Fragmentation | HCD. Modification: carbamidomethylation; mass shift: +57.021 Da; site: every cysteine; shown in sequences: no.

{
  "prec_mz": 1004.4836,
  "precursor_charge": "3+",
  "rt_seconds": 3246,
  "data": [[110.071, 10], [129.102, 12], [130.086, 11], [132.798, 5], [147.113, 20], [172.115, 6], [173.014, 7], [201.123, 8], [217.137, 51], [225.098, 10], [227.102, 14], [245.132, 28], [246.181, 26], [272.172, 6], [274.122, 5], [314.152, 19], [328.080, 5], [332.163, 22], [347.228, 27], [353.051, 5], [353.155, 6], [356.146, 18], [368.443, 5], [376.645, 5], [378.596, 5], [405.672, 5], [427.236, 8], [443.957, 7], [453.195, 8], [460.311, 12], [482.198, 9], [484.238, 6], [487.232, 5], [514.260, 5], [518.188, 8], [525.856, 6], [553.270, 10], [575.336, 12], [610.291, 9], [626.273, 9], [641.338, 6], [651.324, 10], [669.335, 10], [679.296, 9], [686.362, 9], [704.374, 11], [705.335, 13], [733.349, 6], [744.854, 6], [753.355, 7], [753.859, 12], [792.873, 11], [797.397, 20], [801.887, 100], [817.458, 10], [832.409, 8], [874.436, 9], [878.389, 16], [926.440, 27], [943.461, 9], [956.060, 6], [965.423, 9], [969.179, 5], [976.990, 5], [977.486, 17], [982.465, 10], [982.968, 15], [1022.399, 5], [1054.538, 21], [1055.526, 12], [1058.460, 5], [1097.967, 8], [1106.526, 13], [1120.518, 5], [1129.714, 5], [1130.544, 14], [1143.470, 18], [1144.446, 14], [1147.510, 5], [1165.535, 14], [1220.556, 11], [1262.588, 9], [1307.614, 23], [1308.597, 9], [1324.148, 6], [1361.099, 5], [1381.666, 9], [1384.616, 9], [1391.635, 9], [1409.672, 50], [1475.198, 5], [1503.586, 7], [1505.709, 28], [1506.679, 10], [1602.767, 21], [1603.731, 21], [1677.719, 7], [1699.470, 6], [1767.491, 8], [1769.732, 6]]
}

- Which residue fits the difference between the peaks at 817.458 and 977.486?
  Difference 160.028, in line with cysteine (C) with carbamidomethylation (residue mass 160.031).

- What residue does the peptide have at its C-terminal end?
  K, lysine.

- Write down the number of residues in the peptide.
  It has 26 residues.

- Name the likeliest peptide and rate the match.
  MLSLSHQEKPEEPPTSNECLEDITVK
Probability correct: 99%
Other candidates: none

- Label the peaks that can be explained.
  110.071 imm H; 129.102 y1-H2O; 130.086 y1-NH3; 147.113 y1; 201.123 internal LS; 217.137 a2; 225.098 internal SH; 227.102 internal PE; 245.132 b2; 246.181 y2; 274.122 internal CL; 314.152 b3-H2O; 332.163 b3; 347.228 y3; 353.155 internal SHQ; 356.146 internal PEE; 427.236 b4-H2O; 453.195 internal PEEP; 460.311 y4; 482.198 internal SHQE; 484.238 internal EKPE; 514.260 b5-H2O; 518.188 internal CLED; 575.336 y5; 626.273 internal PPTSNE; 641.338 a6; 651.324 b6-H2O; 669.335 b6; 686.362 y6-H2O; 704.374 y6; 705.335 b12^2+; 744.854 b13-H2O^2+; 753.355 y13^2+; 753.859 b13^2+; 792.873 y14-H2O^2+; 797.397 b7; 801.887 y14^2+; 817.458 y7; 926.440 b8; 977.486 y8; 1054.538 b9; 1106.526 y9; 1307.614 y11; 1381.666 a12; 1409.672 b12; 1505.709 y13; 1602.767 y14

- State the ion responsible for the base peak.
  The signal at m/z 801.887 is annotated y14^2+: the last 14 residues (PPTSNECLEDITVK), charge 2+.

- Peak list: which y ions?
  y1, y2, y3, y4, y5, y6, y7, y8, y9, y11, y13 and y14.

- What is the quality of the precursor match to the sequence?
  Theory gives m/z 1004.4827; the error is then +0.9 ppm.

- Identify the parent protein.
  Ral GTPase-activating protein subunit alpha-1 (RALGAPA1, Q6GYQ0), residues 1629 to 1654.